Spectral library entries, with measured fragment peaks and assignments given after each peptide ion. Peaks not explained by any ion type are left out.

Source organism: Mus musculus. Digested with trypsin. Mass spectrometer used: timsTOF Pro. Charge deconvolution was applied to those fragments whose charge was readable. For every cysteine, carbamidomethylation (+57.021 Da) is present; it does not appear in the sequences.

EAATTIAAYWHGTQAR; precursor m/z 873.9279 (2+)
```text
355.158 (2) (b(4)-H2O)
373.169 (2) (b(4))
456.207 (6) (b(5)-H2O)
457.248 (1) (y(4)-H2O)
474.214 (1) (b(5))
532.284 (8) (y(5))
569.294 (5) (b(6)-H2O)
587.300 (2) (b(6))
640.329 (5) (b(7)-H2O)
658.339 (4) (b(7))
669.342 (11) (y(6))
711.363 (3) (b(8)-H2O)
855.420 (17) (y(7))
1018.481 (8) (y(8))
1089.518 (11) (y(9))
1160.556 (13) (y(10))
1273.644 (4) (y(11))
1374.689 (4) (y(12))
1457.738 (3) (y(13)-H2O)
1475.738 (5) (y(13))
1746.851 (100) (p)
```
Chance of being right: 99%

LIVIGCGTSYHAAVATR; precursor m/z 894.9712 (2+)
```text
227.177 (1) (b(2))
326.242 (2) (b(3))
347.201 (2) (y(3))
439.326 (2) (b(4))
446.273 (2) (y(4))
496.344 (3) (b(5))
517.307 (3) (y(5))
588.347 (4) (y(6))
656.377 (1) (b(6))
725.402 (4) (y(7))
888.471 (2) (y(8))
975.492 (2) (y(9))
1133.568 (3) (y(11))
1293.593 (4) (y(12))
1350.618 (13) (y(13))
1463.697 (9) (y(14))
1562.774 (15) (y(15))
1788.936 (100) (p)
```
Chance of being right: 99%

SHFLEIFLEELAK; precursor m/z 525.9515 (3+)
```text
225.098 (3) (b(2))
331.232 (7) (y(3))
356.217 (3) (internal LEI)
372.170 (41) (b(3))
390.203 (4) (internal FLE)
443.212 (4) (internal EELA)
457.254 (10) (a(4))
460.275 (15) (y(4))
485.250 (33) (b(4))
586.295 (18) (a(5))
589.317 (62) (y(5))
596.280 (4) (b(5)-H2O)
614.292 (100) (b(5))
684.391 (6) (y(6)-H2O)
699.379 (11) (a(6))
702.401 (85) (y(6))
709.365 (5) (b(6)-H2O)
727.375 (60) (b(6))
849.469 (46) (y(7))
856.430 (3) (b(7)-H2O)
874.444 (14) (b(7))
```
Chance of being right: 99%

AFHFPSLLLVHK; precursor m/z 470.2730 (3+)
```text
284.169 (27) (y(2))
305.207 (9) (y(5)^2+)
338.160 (16) (b(3)-H2O)
350.216 (25) (internal LVH)
383.240 (18) (y(3))
432.202 (15) (internal FHF)
453.789 (14) (y(8)^2+)
463.299 (34) (internal LLVH)
475.243 (45) (a(4))
496.322 (73) (y(4))
503.238 (92) (b(4))
527.326 (11) (y(9)^2+)
609.407 (100) (y(5))
669.314 (24) (b(6)-H2O)
687.327 (61) (b(6))
722.500 (23) (y(6))
809.524 (11) (y(7))
906.576 (7) (y(8))
1190.693 (14) (y(10))
```
Chance of being right: 99%

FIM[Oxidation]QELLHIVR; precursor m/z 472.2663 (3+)
```text
274.185 (9) (y(2))
364.235 (12) (internal LLH)
387.270 (33) (y(3))
524.331 (100) (y(4))
637.418 (27) (y(5))
750.497 (46) (y(6))
861.530 (10) (y(7)-H2O)
879.540 (54) (y(7))
989.585 (39) (y(8)-H2O)
1007.603 (26) (y(8))
1090.636 (14) (y(9)-CH4SO)
1137.598 (20) (y(9)-NH3)
1154.628 (28) (y(9))
```
Chance of being right: 99%

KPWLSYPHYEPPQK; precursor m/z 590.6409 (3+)
```text
284.138 (12) (internal PW)
372.221 (18) (y(3))
397.222 (14) (internal PWL)
452.252 (10) (y(4)-NH3)
469.277 (79) (y(4))
527.222 (23) (internal PHYE)
598.320 (14) (y(5))
624.278 (22) (internal PHYEP)
642.807 (6) (b(10)-NH3^2+)
691.330 (7) (b(11)-NH3^2+)
748.377 (7) (b(12)^2+)
757.405 (6) (b(6)-H2O)
761.381 (34) (y(6))
764.367 (7) (y(12)-NH3^2+)
775.413 (29) (b(6))
812.401 (6) (b(13)^2+)
898.443 (8) (y(7))
978.461 (6) (y(8)-NH3)
995.495 (68) (y(8))
1009.521 (13) (b(8))
1172.580 (30) (b(9))
1245.588 (12) (y(10))
1301.632 (66) (b(10))
1358.665 (20) (y(11))
1544.754 (32) (y(12))
1641.807 (67) (y(13))
1769.903 (100) (p)
```
Chance of being right: 99%